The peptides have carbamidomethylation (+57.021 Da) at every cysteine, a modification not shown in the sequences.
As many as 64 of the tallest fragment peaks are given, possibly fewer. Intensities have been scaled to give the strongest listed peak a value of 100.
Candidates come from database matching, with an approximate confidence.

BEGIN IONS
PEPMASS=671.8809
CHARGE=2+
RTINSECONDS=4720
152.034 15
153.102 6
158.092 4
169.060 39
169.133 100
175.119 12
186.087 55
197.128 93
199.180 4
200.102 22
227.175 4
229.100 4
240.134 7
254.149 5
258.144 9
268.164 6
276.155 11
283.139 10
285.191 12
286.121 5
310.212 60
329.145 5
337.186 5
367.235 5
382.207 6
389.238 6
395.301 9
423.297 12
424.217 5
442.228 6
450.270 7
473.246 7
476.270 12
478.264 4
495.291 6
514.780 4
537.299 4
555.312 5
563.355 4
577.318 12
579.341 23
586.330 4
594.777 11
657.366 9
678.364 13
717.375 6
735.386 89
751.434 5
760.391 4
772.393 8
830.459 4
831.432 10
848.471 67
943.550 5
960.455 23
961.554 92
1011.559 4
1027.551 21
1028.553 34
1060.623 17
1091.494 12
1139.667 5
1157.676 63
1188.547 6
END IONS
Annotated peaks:
276.155: y2 +EK
389.238: y3 +I
476.270: y4 +S
577.318: y5 +T
678.364: y6 +T
735.386: y7 +G
848.471: y8 +L
961.554: y9 +L
1060.623: y10 +V
1157.676: y11 +P
579.341: y11^2
186.087: b2 +GQ
283.139: b3 +P
382.207: b4 +V
495.291: b5 +L
258.144: y2-H2O
717.375: y7-H2O
830.459: y8-H2O
943.550: y9-H2O
1139.667: y11-H2O
169.060: b2-NH3
478.264: b5-NH3
158.092: a2
169.133: int(PV-CO)
197.128: int(PV)
199.180: int(LL-CO)
227.175: int(LL)
310.212: int(PVL)
423.297: int(PVLL)
Top candidate: GQPVLLGTTSIEK
Confidence: very strong
Modified residues: none; Precursor error: -2.3 ppm; Explained intensity: 73%; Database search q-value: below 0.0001; Protein match: Protein translocase subunit SecA 1 (secA1, Q5LWK0); Order taken from the database: G1-Q2, E12-K13
Apparently also in the isolation window: GVPMGMDAISPNR [z=2] - y1 175.119, b3 254.149, y4 473.246, y5 586.330, y6 657.366, y7 772.393, y9 960.455, y10 1091.494, y11 1188.547

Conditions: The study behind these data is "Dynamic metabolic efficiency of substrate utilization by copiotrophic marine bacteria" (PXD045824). The study's record names Alteromonas macleodii and Ruegeria pomeroyi DSS-3. Conditions of this sample: strain: DSS-3; material: cells; medium: acetate. Peptides were produced with trypsin as the protease. MS used: Orbitrap Fusion.